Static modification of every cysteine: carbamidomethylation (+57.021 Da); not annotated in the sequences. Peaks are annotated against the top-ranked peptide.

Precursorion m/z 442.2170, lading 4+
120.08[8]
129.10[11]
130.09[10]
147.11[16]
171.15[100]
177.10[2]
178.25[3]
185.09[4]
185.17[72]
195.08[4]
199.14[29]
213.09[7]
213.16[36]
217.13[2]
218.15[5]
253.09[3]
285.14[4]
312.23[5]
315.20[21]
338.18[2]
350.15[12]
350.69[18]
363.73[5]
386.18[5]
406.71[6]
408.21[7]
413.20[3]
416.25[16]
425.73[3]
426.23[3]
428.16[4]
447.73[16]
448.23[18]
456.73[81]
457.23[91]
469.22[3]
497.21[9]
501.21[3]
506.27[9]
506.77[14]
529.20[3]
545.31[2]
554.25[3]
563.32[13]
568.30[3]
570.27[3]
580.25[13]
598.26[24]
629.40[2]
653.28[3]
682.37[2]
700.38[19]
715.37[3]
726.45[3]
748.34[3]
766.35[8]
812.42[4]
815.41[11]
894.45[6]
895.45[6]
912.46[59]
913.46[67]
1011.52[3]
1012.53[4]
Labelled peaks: 147.11 is y1, 568.30 is y4, 715.37 is y5, 812.42 is y6, 406.71 is y6^2+, 338.18 is b3, 653.28 is b6, 129.10 is y1-H2O, 130.09 is y1-NH3, 120.08 is F immonium
Matches:
- SLHEEGPGFPFFHHK | 90%
Modified residues: none
Error: +0.9 ppm
Order not shown by the fragments: S1-H3, E4-G6, P7-F9, F12-H14

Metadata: The material is from Moorella thermoacetica ATCC 39073. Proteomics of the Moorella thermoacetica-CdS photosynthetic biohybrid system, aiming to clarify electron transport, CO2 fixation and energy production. Sample conditions: strain: ATCC 39073. For digestion, trypsin was used. Spectra from Orbitrap Fusion Lumos, fragmentation method HCD.